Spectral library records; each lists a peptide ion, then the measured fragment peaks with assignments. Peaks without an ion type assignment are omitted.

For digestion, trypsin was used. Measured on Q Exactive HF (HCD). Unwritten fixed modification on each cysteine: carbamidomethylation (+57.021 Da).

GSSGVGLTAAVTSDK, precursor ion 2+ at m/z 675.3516
171.113(0.03) int(GL)
214.082(0.07) b3-H2O
214.118(0.02) int(GVG)
244.129(0.05) y2-H2O
262.140(0.02) y2
271.104(0.16) b4-H2O
289.114(0.11) b4
301.150(0.03) int(SGVG)
349.172(0.08) y3
360.187(0.17) a5
370.172(0.12) b5-H2O
388.182(0.08) b5
427.195(0.04) b6-H2O
450.219(0.24) y4
530.293(0.04) a7
540.278(0.07) b7-H2O
549.287(0.07) y5
558.283(0.02) b7
594.317(0.03) y13-H2O++
620.324(0.11) y6
666.342(0.05) parent-H2O++
691.361(0.18) y7
792.410(0.43) y8
905.494(0.16) y9
944.502(0.05) y10-H2O
962.514(1.00) y10
1061.584(0.08) y11
1118.600(0.07) y12
How sure: 99%

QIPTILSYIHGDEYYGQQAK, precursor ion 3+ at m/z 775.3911
171.113(0.11) int(PT-CO)
181.097(0.10) int(PT-H2O)
199.108(0.16) int(PT)
214.155(1.00) a2
218.150(0.06) y2
224.139(0.22) b2-H2O
225.124(0.05) b2-NH3
242.150(0.27) b2
294.181(0.12) int(IPT-H2O)
312.192(0.12) int(IPT)
346.208(0.05) y3
425.275(0.06) int(IPTI)
512.307(0.04) int(PTILS)
531.288(0.10) y5
648.286(0.10) y11++
648.788(0.10) y11++ isotope
675.371(0.06) int(PTILSY)
694.352(0.07) y6
695.009(0.15) y18+++
695.344(0.21) y18+++ isotope
704.829(0.03) y12++
769.388(0.04) parent-H2O+++
786.359(0.04) y13++
829.875(0.17) y14++
857.416(0.05) y7
886.419(0.22) y15++
942.960(0.17) y16++
986.462(0.05) y8
993.482(0.12) y17++
1033.006(0.08) y18-H2O++
1042.010(0.81) y18++
1101.483(0.04) y9
1158.506(0.31) y10
1295.566(0.27) y11
1408.652(0.10) y12
1571.709(0.06) y13
1658.746(0.07) y14
How sure: 99%

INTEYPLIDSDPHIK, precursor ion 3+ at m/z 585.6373
183.149(0.22) int(PL-CO)
198.088(0.05) int(NT-H2O)
201.123(0.06) int(ID-CO)
203.103(0.08) int(TE-CO)
211.107(0.09) b2-NH3
211.144(0.16) int(PL)
216.098(0.22) int(NT)
223.155(0.05) int(HI-CO)
228.134(0.22) b2
229.119(0.06) int(ID)
231.098(0.26) int(TE)
235.119(0.27) int(PH)
251.151(0.06) int(HI)
260.196(0.06) y2
324.227(0.05) int(PLI)
327.130(0.09) int(NTE-H2O)
329.183(0.07) b3
345.141(0.12) int(NTE)
348.202(0.09) int(PHI)
394.160(0.05) int(TEY)
439.256(0.07) int(PLID)
458.224(0.05) b4
494.309(1.00) y4
508.205(0.10) int(NTEY)
567.811(0.24) y10++
603.277(0.13) b5-H2O
609.333(0.05) y5
621.288(0.15) b5
641.313(0.08) int(PLIDSD)
649.344(0.10) y11++
696.369(0.18) y6
700.329(0.07) b6-H2O
701.318(0.08) b6-NH3
718.341(0.13) b6
811.397(0.67) y7
813.413(0.19) b7-H2O
814.402(0.13) b7-NH3
831.423(0.09) b7
924.480(0.45) y8
1037.561(0.10) y9
1134.617(0.41) y10
How sure: 99%

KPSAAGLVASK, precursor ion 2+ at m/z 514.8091
157.097(0.25) int(PS-CO)
159.076(0.10) int(SA)
185.092(0.27) int(PS)
209.128(0.15) b2-NH3
226.155(0.25) b2
234.145(0.27) y2
305.182(0.27) y3
349.714(0.09) y8-H2O++
404.251(0.09) y4
450.762(0.37) y10++
505.805(0.29) parent-H2O++
506.297(0.54) parent-NH3++
574.358(0.13) y6
645.396(0.09) y7
698.420(0.69) y8-H2O
716.430(0.15) y8
724.437(0.09) b8
795.475(0.21) b9
803.463(0.47) y9
882.505(0.17) b10
900.516(1.00) y10
How sure: 99%